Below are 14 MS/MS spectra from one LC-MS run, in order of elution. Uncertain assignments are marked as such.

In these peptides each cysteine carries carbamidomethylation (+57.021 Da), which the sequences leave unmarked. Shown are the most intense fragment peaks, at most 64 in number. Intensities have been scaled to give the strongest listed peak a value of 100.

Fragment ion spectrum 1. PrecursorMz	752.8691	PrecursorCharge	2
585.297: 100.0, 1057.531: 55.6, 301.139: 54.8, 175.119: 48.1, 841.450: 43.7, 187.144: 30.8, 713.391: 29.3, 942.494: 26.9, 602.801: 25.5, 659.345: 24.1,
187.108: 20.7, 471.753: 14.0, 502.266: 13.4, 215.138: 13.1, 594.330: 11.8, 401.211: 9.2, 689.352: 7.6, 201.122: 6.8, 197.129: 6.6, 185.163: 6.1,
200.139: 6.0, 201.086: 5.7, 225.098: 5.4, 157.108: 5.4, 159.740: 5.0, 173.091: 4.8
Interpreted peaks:
y1: 175.119
y3: 401.211
y5: 585.297
y6: 713.391
y8: 841.450
y9: 942.494
y9^2: 471.753
y10: 1057.531
y11^2: 602.801
y12^2: 659.345
y1-18: 157.108
int(AK): 200.139
Candidates:
1) ADLFDTGAKPSPER with an M+1 precursor | high

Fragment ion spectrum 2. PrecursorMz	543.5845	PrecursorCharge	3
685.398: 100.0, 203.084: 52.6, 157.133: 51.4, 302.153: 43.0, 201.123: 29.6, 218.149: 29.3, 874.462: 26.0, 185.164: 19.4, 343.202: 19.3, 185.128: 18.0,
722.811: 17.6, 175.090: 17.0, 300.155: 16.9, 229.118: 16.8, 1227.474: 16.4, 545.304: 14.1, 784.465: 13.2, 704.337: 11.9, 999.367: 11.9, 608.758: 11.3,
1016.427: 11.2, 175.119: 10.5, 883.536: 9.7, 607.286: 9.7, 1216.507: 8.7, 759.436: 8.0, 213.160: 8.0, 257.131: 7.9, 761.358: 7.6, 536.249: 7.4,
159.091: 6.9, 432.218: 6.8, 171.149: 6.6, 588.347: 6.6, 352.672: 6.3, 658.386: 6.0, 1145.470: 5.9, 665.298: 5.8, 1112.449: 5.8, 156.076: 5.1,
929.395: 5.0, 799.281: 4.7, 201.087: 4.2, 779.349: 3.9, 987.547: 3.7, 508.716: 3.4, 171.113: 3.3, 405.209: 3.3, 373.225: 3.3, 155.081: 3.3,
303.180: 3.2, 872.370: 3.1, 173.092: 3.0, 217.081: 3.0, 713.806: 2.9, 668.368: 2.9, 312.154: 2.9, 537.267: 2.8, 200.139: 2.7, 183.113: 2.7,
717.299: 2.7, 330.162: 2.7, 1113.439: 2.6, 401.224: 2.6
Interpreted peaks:
y2: 218.149
y5: 537.267
y8: 872.370
y9: 929.395
y10: 1016.427
y10^2: 508.716
y11: 1145.470
y12: 1216.507
y12^2: 608.758
y13^2: 665.298
y14^2: 722.811
y15^2: 779.349
b2: 185.128
b3: 300.155
y2-18: 200.139
y2-17: 201.123
y14-18^2: 713.806
a2: 157.133
Candidates:
1) ALDIAESGPSEGFDAK with a sodium ion in place of a proton (+21.982 Da); the site is not settled | high

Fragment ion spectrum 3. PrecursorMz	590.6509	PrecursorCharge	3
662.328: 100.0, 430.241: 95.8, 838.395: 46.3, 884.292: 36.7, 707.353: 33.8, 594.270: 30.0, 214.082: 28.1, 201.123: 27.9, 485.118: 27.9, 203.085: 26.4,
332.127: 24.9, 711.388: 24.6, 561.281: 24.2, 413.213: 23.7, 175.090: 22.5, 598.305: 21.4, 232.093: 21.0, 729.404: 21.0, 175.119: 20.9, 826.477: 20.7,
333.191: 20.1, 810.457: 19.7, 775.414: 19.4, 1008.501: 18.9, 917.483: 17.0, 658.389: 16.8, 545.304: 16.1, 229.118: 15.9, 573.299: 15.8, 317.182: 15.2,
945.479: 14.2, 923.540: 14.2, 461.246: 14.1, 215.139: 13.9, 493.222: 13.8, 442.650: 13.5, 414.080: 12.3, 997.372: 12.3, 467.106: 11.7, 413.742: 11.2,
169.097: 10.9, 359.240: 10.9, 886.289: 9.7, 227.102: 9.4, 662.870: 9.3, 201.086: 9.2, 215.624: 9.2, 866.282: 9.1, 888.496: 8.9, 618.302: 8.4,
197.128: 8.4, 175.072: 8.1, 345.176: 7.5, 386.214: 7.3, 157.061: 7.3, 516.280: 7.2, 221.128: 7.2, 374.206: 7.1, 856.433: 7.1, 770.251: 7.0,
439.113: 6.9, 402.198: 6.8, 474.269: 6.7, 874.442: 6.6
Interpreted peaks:
y1: 175.119
y5: 461.246
y6: 598.305
y7: 711.388
y8: 810.457
y9: 923.540
y14^2: 662.870
b2: 203.085
b3: 332.127
y16-17^2: 775.414
a2: 175.090
Candidates:
1) MAEISGSGLLVLHSAAGR with an M+1 precursor | very high

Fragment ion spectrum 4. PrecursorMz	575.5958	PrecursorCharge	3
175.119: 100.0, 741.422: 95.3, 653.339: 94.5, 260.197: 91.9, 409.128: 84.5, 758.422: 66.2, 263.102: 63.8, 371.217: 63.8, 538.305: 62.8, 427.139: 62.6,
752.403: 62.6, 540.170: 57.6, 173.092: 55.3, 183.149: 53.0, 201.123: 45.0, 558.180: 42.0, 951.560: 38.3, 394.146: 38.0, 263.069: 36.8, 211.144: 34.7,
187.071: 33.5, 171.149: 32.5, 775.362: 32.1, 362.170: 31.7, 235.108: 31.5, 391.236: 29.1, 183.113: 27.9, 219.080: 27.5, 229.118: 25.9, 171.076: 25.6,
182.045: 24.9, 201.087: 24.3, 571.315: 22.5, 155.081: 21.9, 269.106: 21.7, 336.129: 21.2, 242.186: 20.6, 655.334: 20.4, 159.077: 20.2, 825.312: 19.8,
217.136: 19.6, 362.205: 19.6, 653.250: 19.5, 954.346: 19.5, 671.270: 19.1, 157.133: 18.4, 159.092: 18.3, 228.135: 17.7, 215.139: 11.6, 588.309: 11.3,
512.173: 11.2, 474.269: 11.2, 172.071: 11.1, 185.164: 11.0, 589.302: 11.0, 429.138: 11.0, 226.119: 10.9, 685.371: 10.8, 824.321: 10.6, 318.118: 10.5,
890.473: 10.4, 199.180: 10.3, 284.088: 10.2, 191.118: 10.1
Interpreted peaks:
y2: 260.197
y3: 391.236
y4: 538.305
y5: 653.339
y6: 752.403
b3: 427.139
b4: 558.180
b5: 671.270
y2-18: 242.186
b3-18: 409.128
b4-18: 540.170
b5-18: 653.250
b7-18: 824.321
b7-17: 825.312
b8-17: 954.346
int(VDF): 362.170
int(DFM): 394.146
int(CHM): 429.138
Candidates:
1) ECHMLNGEVDFMLK with an M+2 precursor | high

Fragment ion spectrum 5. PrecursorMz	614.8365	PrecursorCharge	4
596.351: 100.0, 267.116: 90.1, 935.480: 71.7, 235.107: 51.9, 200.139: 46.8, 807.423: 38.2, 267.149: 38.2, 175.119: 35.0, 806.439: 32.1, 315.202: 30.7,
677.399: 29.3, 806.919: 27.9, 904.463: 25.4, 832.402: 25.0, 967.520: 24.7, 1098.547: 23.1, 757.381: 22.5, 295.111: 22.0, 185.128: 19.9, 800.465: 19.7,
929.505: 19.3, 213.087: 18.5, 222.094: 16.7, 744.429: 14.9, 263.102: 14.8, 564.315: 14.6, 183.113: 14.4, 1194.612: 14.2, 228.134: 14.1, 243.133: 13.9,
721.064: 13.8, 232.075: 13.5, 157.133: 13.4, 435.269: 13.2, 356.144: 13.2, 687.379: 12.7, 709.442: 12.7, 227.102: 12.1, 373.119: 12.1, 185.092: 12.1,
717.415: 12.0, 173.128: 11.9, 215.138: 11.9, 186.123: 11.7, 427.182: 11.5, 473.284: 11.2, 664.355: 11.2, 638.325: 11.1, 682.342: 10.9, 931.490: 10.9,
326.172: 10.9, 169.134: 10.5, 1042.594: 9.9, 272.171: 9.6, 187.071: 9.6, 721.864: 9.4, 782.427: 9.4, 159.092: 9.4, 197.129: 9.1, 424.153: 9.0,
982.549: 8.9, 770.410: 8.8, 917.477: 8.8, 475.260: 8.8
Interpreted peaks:
y1: 175.119
y2: 272.171
y5: 596.351
y6: 709.442
y8: 982.549
y19^3: 721.064
a2: 267.149
Candidates:
1) FFGCRPLVVGKPDCLLPVQPR with an M+1 precursor | moderate

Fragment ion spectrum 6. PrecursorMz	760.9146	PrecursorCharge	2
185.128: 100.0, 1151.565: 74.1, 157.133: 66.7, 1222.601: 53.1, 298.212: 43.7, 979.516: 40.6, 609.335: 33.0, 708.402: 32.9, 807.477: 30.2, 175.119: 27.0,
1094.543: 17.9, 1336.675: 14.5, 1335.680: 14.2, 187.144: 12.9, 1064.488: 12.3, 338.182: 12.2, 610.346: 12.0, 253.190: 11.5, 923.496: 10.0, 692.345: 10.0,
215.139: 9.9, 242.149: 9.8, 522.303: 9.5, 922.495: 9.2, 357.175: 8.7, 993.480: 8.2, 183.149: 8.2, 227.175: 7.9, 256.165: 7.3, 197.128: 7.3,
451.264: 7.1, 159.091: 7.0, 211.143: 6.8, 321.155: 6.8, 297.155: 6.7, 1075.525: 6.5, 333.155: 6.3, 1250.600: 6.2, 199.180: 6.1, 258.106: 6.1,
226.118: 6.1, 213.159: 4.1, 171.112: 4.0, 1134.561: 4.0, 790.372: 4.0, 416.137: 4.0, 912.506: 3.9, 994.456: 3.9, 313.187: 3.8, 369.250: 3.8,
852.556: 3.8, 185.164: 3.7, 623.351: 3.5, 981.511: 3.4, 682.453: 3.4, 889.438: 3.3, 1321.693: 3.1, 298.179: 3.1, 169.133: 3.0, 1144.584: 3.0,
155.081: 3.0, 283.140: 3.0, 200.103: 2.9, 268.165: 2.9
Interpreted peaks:
y1: 175.119
y2: 338.182
y3: 451.264
y4: 522.303
y5: 609.335
y6: 708.402
y7: 807.477
y8: 922.495
y9: 979.516
y10: 1094.543
y11: 1151.565
y12: 1222.601
y13: 1335.680
b2: 185.128
b3: 298.212
b4: 369.250
y2-17: 321.155
a2: 157.133
int(LL-28): 199.180
int(LL): 227.175
int(LAG): 242.149
int(LAGD): 357.175
y8 M+1: 923.496
y13 M+1: 1336.675
Candidates:
1) ALLAGDGDVVSAIYR with an M+1 precursor | very high

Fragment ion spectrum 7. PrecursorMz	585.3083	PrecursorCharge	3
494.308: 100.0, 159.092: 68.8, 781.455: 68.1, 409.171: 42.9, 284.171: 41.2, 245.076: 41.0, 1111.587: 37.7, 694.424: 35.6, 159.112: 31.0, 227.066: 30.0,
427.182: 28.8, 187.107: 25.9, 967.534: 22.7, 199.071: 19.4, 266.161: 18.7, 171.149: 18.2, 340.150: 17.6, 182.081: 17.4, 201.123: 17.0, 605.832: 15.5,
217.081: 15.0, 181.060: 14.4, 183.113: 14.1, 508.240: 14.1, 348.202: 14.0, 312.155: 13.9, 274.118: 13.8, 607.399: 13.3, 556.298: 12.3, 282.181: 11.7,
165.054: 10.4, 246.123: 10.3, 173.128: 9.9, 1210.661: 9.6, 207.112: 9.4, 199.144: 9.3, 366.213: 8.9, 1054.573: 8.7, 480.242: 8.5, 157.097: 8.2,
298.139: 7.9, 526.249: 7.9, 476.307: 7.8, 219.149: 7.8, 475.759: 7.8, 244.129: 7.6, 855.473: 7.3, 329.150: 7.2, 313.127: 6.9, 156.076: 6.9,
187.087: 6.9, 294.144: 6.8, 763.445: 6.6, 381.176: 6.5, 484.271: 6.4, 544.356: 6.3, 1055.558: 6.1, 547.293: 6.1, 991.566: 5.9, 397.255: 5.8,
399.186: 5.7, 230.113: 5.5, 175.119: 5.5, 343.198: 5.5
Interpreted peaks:
y2: 284.171
y3: 397.255
y4: 494.308
y6: 694.424
y7: 781.455
y8: 967.534
y8^2: 484.271
y9: 1054.573
y10: 1111.587
y10^2: 556.298
y11: 1210.661
y11^2: 605.832
b2: 245.076
y2-18: 266.161
y7-18: 763.445
y8-17^2: 475.759
y10-18^2: 547.293
b2-18: 227.066
b3-18: 340.150
b4-18: 427.182
b5-18: 526.249
a2: 217.081
int(VG): 157.097
int(SV-28): 159.112
int(VV-28): 171.149
int(LS-28): 173.128
int(LS-18): 183.113
int(SV): 187.107
int(VV): 199.144
int(LS): 201.123
int(VGS): 244.129
int(SW-28): 246.123
int(SW): 274.118
int(SVVG): 343.198
int(PLH): 348.202
imm. W: 159.092
Candidates:
1) EDLSVVGSWSSLPLHK | very high

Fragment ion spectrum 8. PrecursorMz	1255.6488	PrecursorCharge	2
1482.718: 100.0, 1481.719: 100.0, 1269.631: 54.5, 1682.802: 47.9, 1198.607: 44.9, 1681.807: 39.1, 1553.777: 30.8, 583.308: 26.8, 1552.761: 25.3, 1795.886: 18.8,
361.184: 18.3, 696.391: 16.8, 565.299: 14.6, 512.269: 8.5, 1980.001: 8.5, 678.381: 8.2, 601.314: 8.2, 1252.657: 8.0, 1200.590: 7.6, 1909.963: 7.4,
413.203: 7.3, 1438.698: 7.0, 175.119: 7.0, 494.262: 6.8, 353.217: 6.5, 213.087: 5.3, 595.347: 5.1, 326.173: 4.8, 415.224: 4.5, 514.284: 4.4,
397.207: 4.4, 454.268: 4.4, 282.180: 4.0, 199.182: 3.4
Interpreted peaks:
y1: 175.119
y3: 361.184
y11: 1198.607
y12: 1269.631
y14: 1481.719
y15: 1552.761
y16: 1681.807
b6: 601.314
b2-18: 213.087
b3-18: 326.173
b4-18: 413.203
b5-18: 512.269
b6-18: 583.308
b7-18: 696.391
y14 M+1: 1482.718
y15 M+1: 1553.777
y16 M+1: 1682.802
Candidates:
1) ETLSVALIEAPDAPPAQETTLGER with an M+2 precursor | high

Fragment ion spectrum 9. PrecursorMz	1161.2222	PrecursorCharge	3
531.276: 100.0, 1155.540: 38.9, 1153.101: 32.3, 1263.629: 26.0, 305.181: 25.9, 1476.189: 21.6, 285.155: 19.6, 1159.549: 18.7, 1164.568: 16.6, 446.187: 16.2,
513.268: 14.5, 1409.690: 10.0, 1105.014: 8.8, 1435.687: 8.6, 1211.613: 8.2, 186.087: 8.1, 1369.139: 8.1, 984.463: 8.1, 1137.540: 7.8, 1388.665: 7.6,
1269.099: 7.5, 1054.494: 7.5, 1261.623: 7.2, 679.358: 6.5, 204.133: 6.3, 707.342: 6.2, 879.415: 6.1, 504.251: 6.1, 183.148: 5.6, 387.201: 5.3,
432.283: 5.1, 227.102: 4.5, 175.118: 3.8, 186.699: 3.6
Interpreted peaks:
y2: 204.133
y3: 305.181
y5: 531.276
y11: 1159.549
y13: 1409.690
b6: 513.268
b8: 707.342
b11: 1054.494
b12: 1155.540
b23^2: 1105.014
y29-17^2: 1476.189
b12-18: 1137.540
int(GAG): 186.087
int(PE): 227.102
int(GAGV): 285.155
Candidates:
1) TGGPISGHFEATPEGAGVSFATHIVDAEVDPETGK with an M+1 precursor | high

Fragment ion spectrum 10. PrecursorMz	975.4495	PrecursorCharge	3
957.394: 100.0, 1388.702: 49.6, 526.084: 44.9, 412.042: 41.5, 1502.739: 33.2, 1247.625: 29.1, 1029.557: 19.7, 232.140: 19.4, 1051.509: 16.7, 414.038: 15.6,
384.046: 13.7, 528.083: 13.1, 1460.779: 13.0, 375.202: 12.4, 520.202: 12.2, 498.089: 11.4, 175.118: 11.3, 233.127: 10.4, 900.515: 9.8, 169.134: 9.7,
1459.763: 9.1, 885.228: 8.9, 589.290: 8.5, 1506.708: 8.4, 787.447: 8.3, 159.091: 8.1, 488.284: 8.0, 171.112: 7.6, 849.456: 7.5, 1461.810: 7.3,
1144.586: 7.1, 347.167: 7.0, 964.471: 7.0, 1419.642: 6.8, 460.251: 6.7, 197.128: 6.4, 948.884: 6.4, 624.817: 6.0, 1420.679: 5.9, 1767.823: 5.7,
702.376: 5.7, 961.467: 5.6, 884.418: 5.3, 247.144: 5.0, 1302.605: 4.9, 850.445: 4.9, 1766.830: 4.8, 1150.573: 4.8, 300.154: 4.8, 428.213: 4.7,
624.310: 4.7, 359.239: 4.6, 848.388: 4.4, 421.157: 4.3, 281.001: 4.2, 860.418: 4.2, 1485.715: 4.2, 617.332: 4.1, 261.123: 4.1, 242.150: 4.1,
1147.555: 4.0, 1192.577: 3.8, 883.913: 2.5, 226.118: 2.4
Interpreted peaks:
y1: 175.118
y2: 232.140
y3: 347.167
y4: 460.251
y5: 589.290
y6: 702.376
y8: 964.471
y9: 1051.509
y10: 1150.573
y11: 1247.625
y11^2: 624.310
y14: 1506.708
y16: 1766.830
y16^2: 883.913
b2: 171.112
b3: 300.154
b5: 428.213
int(AGP): 226.118
int(CPY): 421.157
int(PYSGD): 520.202
y11^2 M+1: 624.817
y16^2 M+1: 884.418
y16 M+1: 1767.823
Candidates:
1) AVEAGPSVNTACPYSGDPVSDFLELDGR with an M+1 precursor | moderate
2) AVEAGPSVN[Deamidated]TACPYSGDPVSDFLELDGR | very low
Either deamidation, or the instrument picked a heavier isotope.

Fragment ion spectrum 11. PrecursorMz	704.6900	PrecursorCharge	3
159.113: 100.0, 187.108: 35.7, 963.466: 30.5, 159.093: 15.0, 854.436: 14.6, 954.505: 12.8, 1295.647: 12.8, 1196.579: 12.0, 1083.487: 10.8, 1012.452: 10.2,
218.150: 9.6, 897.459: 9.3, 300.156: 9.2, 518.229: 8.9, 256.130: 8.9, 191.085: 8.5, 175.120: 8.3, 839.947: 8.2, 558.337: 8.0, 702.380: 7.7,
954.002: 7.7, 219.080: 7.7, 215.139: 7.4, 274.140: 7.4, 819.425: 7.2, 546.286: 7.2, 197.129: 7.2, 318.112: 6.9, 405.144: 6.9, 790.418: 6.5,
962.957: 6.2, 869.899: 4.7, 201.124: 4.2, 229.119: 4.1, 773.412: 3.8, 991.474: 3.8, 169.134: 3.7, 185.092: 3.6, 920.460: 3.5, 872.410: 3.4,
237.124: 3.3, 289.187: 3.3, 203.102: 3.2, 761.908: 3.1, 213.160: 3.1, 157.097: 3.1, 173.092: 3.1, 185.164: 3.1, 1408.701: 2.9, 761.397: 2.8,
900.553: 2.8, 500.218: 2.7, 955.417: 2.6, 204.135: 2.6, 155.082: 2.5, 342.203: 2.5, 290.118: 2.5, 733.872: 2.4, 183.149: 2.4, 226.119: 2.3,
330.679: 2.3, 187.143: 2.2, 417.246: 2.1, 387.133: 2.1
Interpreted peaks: no ion series assigned
Candidates: no confident match

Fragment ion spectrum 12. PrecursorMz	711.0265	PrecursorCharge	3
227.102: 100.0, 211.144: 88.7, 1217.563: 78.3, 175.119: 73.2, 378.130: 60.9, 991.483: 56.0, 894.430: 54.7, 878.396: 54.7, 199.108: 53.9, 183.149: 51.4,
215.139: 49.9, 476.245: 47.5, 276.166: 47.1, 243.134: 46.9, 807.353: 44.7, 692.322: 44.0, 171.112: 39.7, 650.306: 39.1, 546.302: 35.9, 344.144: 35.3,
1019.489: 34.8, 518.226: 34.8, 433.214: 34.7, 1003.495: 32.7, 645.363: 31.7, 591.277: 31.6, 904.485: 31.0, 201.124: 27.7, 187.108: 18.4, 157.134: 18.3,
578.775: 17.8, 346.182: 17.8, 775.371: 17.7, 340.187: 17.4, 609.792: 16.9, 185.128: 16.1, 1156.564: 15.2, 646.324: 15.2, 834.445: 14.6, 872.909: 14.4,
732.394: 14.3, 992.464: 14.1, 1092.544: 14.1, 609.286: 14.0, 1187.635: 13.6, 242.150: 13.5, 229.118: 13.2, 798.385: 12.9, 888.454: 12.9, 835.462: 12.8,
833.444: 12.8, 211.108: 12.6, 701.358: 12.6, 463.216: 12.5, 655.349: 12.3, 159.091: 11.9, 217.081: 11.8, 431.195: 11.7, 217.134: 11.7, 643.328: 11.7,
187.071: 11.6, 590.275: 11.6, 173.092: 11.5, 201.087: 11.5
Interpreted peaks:
y1: 175.119
y2: 276.166
y4: 476.245
y5: 591.277
y6: 692.322
y7: 807.353
y8: 878.396
y9: 991.483
y11: 1217.563
y11^2: 609.286
b3: 378.130
b5: 590.275
int(IPE): 340.187
int(DDL): 344.144
y11^2 M+1: 609.792
Candidates:
1) FDDLVPLIPELADTDAETR with an M+1 precursor | very high

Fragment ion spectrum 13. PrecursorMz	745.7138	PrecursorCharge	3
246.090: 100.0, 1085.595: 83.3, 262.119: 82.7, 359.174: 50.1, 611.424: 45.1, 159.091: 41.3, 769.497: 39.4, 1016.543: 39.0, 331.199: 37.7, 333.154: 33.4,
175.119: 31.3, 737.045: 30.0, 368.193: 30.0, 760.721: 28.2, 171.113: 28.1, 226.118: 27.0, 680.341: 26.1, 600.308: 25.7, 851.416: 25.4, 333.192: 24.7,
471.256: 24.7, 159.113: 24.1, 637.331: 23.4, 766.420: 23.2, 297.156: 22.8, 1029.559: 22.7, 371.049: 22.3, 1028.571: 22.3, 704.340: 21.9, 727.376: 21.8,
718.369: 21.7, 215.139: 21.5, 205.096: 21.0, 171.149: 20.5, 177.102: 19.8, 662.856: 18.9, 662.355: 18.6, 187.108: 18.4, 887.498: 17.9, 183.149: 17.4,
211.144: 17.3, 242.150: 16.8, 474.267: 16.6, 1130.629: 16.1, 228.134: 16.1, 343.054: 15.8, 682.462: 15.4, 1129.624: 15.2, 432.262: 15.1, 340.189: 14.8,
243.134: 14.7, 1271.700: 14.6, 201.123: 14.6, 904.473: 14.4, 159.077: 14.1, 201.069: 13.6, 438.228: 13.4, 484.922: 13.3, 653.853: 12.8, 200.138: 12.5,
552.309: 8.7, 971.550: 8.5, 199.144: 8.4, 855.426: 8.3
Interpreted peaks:
y6: 704.340
y7: 851.416
b2: 205.096
b3: 262.119
a2: 177.102
Candidates:
1) GFGVPQAAIAQETLFDELAEK with an M+1 precursor | very low

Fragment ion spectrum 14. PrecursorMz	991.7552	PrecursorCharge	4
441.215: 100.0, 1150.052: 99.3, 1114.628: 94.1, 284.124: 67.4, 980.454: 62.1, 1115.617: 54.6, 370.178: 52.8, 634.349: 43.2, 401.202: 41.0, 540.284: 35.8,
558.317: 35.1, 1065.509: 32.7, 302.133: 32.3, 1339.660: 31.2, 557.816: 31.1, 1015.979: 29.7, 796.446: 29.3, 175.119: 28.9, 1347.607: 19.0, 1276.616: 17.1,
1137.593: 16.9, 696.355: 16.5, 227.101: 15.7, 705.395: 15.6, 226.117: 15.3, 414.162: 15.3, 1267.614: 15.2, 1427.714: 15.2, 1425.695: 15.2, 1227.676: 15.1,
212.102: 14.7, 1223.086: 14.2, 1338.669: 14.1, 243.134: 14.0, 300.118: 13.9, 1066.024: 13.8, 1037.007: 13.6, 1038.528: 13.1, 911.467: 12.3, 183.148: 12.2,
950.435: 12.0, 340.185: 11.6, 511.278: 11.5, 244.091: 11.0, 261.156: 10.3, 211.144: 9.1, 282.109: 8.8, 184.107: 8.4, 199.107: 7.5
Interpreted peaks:
y1: 175.119
y11: 1276.616
y18^2: 980.454
y19^2: 1037.007
y21^2: 1150.052
b3: 302.133
b4: 401.202
b14: 1339.660
b3-18: 284.124
int(LPE): 340.185
Candidates:
1) DSVVIAGTPGEIAEVLLPELPGYSHAALVDMINEESAR with an M+1 precursor | low

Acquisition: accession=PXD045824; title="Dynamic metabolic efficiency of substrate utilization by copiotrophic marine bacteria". The study's record names Alteromonas macleodii and Ruegeria pomeroyi DSS-3. Sample details: strain: DSS-3; material: cells; medium: acetate. The protease used was trypsin. Spectrometer: Orbitrap Fusion.